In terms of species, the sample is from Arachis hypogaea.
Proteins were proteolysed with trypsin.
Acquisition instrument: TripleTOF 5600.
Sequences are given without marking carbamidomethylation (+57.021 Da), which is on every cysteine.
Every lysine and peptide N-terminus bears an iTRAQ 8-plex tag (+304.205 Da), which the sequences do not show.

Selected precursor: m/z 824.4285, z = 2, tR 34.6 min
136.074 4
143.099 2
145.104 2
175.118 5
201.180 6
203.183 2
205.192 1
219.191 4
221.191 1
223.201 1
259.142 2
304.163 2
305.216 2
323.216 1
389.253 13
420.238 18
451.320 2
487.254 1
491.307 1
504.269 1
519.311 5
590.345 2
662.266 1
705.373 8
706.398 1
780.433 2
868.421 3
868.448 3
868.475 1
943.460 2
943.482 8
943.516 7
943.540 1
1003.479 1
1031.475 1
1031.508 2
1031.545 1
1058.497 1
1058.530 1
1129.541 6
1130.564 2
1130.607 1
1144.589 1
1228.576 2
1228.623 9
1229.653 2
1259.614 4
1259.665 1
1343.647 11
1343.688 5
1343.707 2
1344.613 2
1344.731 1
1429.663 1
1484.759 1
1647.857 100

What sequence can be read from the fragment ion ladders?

Precursor m/z 824.4285, charge 2+, neutral mass 1646.842 Da.

From the C-terminus, the y series, with water plus one proton (19.018) as its origin:
y1 175.118: +156.100 = R
y3 389.253: +214.135 = perhaps L/I + T (order unknown)
y4 504.269: +115.016 = D
y6 780.433: +276.164 = perhaps L/I + Y (order unknown)
y7 943.482: +163.049 = Y
y9 1129.541: +186.059 = perhaps A + D, or E + G (order unknown)
y10 1228.623: +99.082 = V
What remains between the final y ion and the whole peptide (MH+)? 419.23 = D with the terminal +304.21

Beginning at a proton (1.007), read the b ions from the N-terminus:
b1 420.238: +419.231 = D with the terminal +304.21
b2 519.311: +99.073 = V
b3 590.345: +71.034 = A
b4 705.373: +115.028 = D
b5 868.448: +163.075 = Y
b6 1031.508: +163.060 = Y
b7 1144.589: +113.081 = L/I
b8 1259.614: +115.025 = D
Last b -> MH+ - H2O (whole peptide): 370.23 = a gap (residues unknown)

Result: DVADYYLD<214.135>R, incomplete where a mass is shown. Mass does not tell L from I, so L stands for either.

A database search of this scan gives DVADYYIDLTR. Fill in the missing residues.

214.135 = LT (calculated 214.132)
Total: 1646.846 Da calculated, 1646.842 Da from the precursor.

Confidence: 0.99
Peak assignments:
prec 1647.857
b1 420.238
y3 389.253
y10 1228.623
y7 943.482
b4 705.373
y9 1129.541
b2 519.311
y1 175.118
imm. Y 136.074
b8 1259.614
b5 868.448
b3 590.345
b6 1031.508
y2-NH3 259.142
y6 780.433
cleaved tag 305.216
y4 504.269
y4-NH3 487.254
y8 1058.530
b7 1144.589
a2 491.307